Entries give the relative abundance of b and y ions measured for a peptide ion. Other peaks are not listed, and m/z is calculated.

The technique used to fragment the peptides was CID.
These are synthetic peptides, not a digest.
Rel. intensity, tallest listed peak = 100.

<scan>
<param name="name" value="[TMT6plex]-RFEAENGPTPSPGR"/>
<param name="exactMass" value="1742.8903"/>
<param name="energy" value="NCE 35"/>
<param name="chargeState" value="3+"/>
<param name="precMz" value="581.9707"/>
<masses>175.119 193.639 257.143 267.173 307.666 329.193 331.695 356.193 367.213 386.271 416.225 431.735 441.725 488.756 506.246 513.278 517.267 533.340 565.793 614.326 616.317 662.382 664.843 708.359 711.378 733.419 768.400 785.397 862.462 882.443 976.505 1011.485 1033.526 1082.522 1231.627</masses>
<heights>4 2 4 2 1 14 24 4 6 3 10 32 1 29 1 100 52 2 28 14 43 4 3 36 33 5 27 25 10 17 9 1 10 5 2</heights>
<annotation>"y1" "b1^2+" "y5^2+" "b2^2+" "y6^2+" "y3" "b3^2+" "y7^2+" "b4^2+" "b1" "y4" "b5^2+" "y9^2+" "b6^2+" "y10^2+" "y5" "b7^2+" "b2" "b8^2+" "y6" "b9^2+" "b3" "b10^2+" "b11^2+" "y7" "b4" "y8" "b13^2+" "b5" "y9" "b6" "y10" "b7" "y11" "b9"</annotation>
</scan>

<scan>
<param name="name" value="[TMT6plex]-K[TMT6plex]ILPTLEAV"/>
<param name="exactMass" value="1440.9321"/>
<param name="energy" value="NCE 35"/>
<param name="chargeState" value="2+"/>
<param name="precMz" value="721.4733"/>
<masses>455.828 562.894 627.415 629.350 662.934 700.512 742.435 813.596 1011.697 1124.781 1253.823</masses>
<heights>2 51 88 37 81 23 7 100 14 16 7</heights>
<annotation>"b4^2+" "b6^2+" "b7^2+" "y6" "b8^2+" "b2" "y7" "b3" "b5" "b6" "b7"</annotation>
</scan>

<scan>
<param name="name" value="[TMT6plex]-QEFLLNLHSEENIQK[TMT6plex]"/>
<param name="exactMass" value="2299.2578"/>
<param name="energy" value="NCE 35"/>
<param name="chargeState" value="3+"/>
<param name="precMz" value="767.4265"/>
<masses>358.229 376.276 487.271 504.334 538.793 607.322 612.851 617.418 634.340 656.367 663.864 720.888 731.461 747.424 777.428 785.409 833.970 842.431 860.508 898.973 907.504 963.002 972.025 974.551 989.547 1076.578 1087.635 1213.637 1224.694 1311.726 1326.721 1440.764</masses>
<heights>4 26 31 72 1 31 54 30 13 53 9 27 48 46 5 47 20 96 58 100 12 36 10 55 34 83 81 15 7 1 1 2</heights>
<annotation>"b1" "y1" "b2" "y2" "y7^2+" "y8^2+" "b8^2+" "y3" "b3" "b9^2+" "y9^2+" "y10^2+" "y4" "b4" "y11^2+" "b11^2+" "y12^2+" "b12^2+" "b5" "b13^2+" "y13^2+" "b14^2+" "y14^2+" "b6" "y6" "y7" "b7" "y8" "b8" "b9" "y9" "y10"</annotation>
</scan>

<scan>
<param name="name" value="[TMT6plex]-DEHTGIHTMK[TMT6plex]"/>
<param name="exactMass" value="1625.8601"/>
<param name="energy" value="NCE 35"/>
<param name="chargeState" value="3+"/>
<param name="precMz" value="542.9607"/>
<masses>304.686 306.153 345.197 356.677 373.215 376.276 385.188 429.757 441.730 458.268 474.240 507.316 508.792 510.259 560.783 577.321 608.364 611.299 626.303 641.842 712.346 745.423 769.368 858.507 882.452 915.528</masses>
<heights>1 3 18 6 39 47 19 3 17 6 15 64 28 38 13 7 100 20 8 9 7 22 15 1 57 2</heights>
<annotation>"y3^2+" "b3^2+" "b1" "b4^2+" "y4^2+" "y1" "b5^2+" "y5^2+" "b6^2+" "y6^2+" "b2" "y2" "y7^2+" "b7^2+" "b8^2+" "y8^2+" "y3" "b3" "b9^2+" "y9^2+" "b4" "y4" "b5" "y5" "b6" "y6"</annotation>
</scan>

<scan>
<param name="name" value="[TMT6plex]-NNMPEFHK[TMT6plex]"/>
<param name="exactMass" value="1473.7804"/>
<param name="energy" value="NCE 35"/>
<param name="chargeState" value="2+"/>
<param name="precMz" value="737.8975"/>
<masses>344.213 376.276 443.753 458.256 513.335 550.263 566.295 589.297 660.403 686.349 789.446 815.392 886.498 962.460 1017.539 1099.519 1131.582</masses>
<heights>11 39 4 40 28 1 2 65 58 3 5 30 100 21 16 24 13</heights>
<annotation>"b1" "y1" "y5^2+" "b2" "y2" "b7^2+" "y7^2+" "b3" "y3" "b4" "y4" "b5" "y5" "b6" "y6" "b7" "y7"</annotation>
</scan>

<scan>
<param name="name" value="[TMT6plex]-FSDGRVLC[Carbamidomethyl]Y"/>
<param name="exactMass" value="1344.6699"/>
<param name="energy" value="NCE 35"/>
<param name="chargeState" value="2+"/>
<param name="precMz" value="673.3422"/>
<masses>342.112 377.239 396.714 446.248 455.196 464.271 502.790 579.298 582.805 636.319 767.387 792.420 882.414 969.446 1004.573</masses>
<heights>6 6 9 5 1 4 8 97 14 2 100 1 3 12 2</heights>
<annotation>"y2" "b1" "b5^2+" "b6^2+" "y3" "b2" "b7^2+" "b3" "b8^2+" "b4" "y6" "b5" "y7" "y8" "b7"</annotation>
</scan>

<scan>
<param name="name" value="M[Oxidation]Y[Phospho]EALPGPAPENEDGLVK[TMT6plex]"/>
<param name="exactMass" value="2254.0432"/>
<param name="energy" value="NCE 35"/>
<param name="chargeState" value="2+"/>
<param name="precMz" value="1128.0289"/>
<masses>376.276 391.072 475.344 520.115 588.428 591.152 615.332 645.450 699.377 704.236 760.477 776.414 801.289 832.956 858.310 868.475 889.519 932.996 955.363 1003.562 1026.400 1054.511 1229.657 1252.496 1300.695 1366.538 1397.747 1454.769 1495.581 1551.822 1610.608 1664.906 1735.943 1780.714 1879.782</masses>
<heights>8 3 3 5 2 12 1 10 1 24 5 69 1 8 4 3 4 2 1 6 20 6 34 3 1 2 7 5 2 100 4 2 1 1 5</heights>
<annotation>"y1" "b2" "y2" "b3" "y3" "b4" "y9^2+" "y4" "y11^2+" "b5" "y5" "y13^2+" "b6" "y14^2+" "b7" "y15^2+" "y6" "y16^2+" "b8" "y7" "b9" "y17^2+" "y9" "b11" "y10" "b12" "y11" "y12" "b13" "y13" "b14" "y14" "y15" "b16" "b17"</annotation>
</scan>

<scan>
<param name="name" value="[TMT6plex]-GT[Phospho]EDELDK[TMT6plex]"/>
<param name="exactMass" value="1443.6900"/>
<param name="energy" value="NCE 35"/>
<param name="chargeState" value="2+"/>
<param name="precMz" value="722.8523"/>
<masses>287.192 376.276 468.206 489.253 491.303 597.248 604.387 712.275 733.429 841.318 848.456 954.402 977.499 1069.429</masses>
<heights>4 79 17 3 100 10 24 26 42 16 21 10 70 50</heights>
<annotation>"b1" "y1" "b2" "y6^2+" "y2" "b3" "y3" "b4" "y4" "b5" "y5" "b6" "y6" "b7"</annotation>
</scan>

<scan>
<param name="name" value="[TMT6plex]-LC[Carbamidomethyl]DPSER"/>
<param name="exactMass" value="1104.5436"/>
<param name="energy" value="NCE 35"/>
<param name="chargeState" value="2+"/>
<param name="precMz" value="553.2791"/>
<masses>175.119 343.254 488.246 503.285 618.312 763.304 802.397 931.439</masses>
<heights>2 2 100 2 96 1 1 3</heights>
<annotation>"y1" "b1" "y4" "b2" "b3" "y6" "b5" "b6"</annotation>
</scan>

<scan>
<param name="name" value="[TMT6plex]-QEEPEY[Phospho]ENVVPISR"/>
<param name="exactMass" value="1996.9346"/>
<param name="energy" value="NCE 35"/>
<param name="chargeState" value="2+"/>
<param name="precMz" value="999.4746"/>
<masses>358.229 375.235 472.288 487.271 571.356 616.314 643.295 670.425 713.367 784.468 820.864 842.409 913.510 1085.439 1156.540 1214.482 1285.582 1328.525 1382.635 1427.593 1511.678 1526.661 1623.714 1640.720 1736.798 1823.830</masses>
<heights>17 2 100 46 31 91 1 9 4 28 1 24 13 8 17 18 8 11 97 35 6 93 10 2 6 3</heights>
<annotation>"b1" "y3" "y4" "b2" "y5" "b3" "y10^2+" "y6" "b4" "y7" "y13^2+" "b5" "y8" "b6" "y9" "b7" "y10" "b8" "y11" "b9" "y12" "b10" "b11" "y13" "b12" "b13"</annotation>
</scan>

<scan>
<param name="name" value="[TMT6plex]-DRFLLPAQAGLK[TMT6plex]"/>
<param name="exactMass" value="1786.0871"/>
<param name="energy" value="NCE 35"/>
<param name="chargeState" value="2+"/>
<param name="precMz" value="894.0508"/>
<masses>345.197 376.276 489.360 501.298 546.381 585.845 617.418 648.367 649.875 706.417 721.956 745.477 761.451 816.514 874.535 913.567 1026.651 1042.625 1139.735 1170.683 1241.720 1286.803 1298.742 1411.826 1442.905</masses>
<heights>3 13 3 4 12 2 11 2 4 3 100 5 8 11 33 47 9 4 5 7 8 9 4 12 5</heights>
<annotation>"b1" "y1" "y2" "b2" "y3" "b8^2+" "y4" "b3" "b10^2+" "b11^2+" "y11^2+" "y5" "b4" "y6" "b5" "y7" "y8" "b7" "y9" "b8" "b9" "y10" "b10" "b11" "y11"</annotation>
</scan>

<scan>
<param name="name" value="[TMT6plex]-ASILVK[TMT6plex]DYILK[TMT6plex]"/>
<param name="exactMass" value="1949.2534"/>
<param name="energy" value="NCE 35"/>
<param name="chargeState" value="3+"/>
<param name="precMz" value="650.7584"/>
<masses>301.207 376.276 388.239 489.360 501.323 535.871 593.384 602.444 614.407 619.400 668.934 674.916 713.476 725.476 731.458 765.507 782.018 788.000 825.534 880.534 1185.761 1237.792</masses>
<heights>6 16 6 24 9 13 100 13 12 9 7 18 9 19 37 54 10 24 16 12 3 1</heights>
<annotation>"b1" "y1" "b2" "y2" "b3" "b6^2+" "b7^2+" "y3" "b4" "y6^2+" "y7^2+" "b8^2+" "b5" "y8^2+" "b9^2+" "y4" "y9^2+" "b10^2+" "y10^2+" "y5" "b7" "y6"</annotation>
</scan>

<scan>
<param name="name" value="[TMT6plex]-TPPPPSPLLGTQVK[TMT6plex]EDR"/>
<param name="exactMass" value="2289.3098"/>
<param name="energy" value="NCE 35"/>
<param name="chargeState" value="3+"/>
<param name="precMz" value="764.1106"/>
<masses>290.146 331.218 428.271 502.290 552.814 581.325 622.376 637.867 694.409 719.429 742.935 776.446 786.451 806.461 834.978 875.515 883.504 903.514 932.031 936.572 980.557 1001.093 1016.598 1058.606 1104.621 1161.642 1274.727 1484.863 1668.948 1766.001 1863.054</masses>
<heights>4 33 1 1 1 3 13 2 1 2 15 2 2 6 2 3 54 2 15 2 100 12 2 20 1 6 2 2 1 3 1</heights>
<annotation>"y2" "b1" "b2" "y6^2+" "y7^2+" "y8^2+" "b4" "y9^2+" "y10^2+" "b5" "y11^2+" "y4" "y12^2+" "b6" "y13^2+" "y5" "y14^2+" "b7" "y15^2+" "b14^2+" "y16^2+" "b15^2+" "b8" "b16^2+" "y7" "y8" "y9" "y11" "y13" "y14" "y15"</annotation>
</scan>

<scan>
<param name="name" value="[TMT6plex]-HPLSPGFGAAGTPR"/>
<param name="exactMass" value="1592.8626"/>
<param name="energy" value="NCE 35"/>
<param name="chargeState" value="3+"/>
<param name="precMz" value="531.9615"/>
<masses>175.119 232.645 251.143 272.172 289.187 332.703 367.229 373.219 381.229 388.706 409.740 417.217 430.241 464.282 465.743 483.274 501.278 509.259 511.785 547.303 565.801 572.315 577.366 582.822 611.333 614.328 629.337 661.856 664.398 710.383 776.405 818.472 833.426 930.479 965.541 1017.511</masses>
<heights>3 1 1 5 5 22 30 7 3 6 26 3 49 1 100 46 45 69 59 35 2 19 38 36 12 15 52 5 72 2 9 4 9 14 1 6</heights>
<annotation>"y1" "b2^2+" "y5^2+" "y2" "b3^2+" "b4^2+" "b1" "y3" "b5^2+" "y8^2+" "b6^2+" "y9^2+" "y4" "b2" "y10^2+" "b7^2+" "y5" "y11^2+" "b8^2+" "b9^2+" "y12^2+" "y6" "b3" "b10^2+" "b11^2+" "y13^2+" "y7" "b12^2+" "b4" "b13^2+" "y8" "b6" "y9" "y10" "b7" "y11"</annotation>
</scan>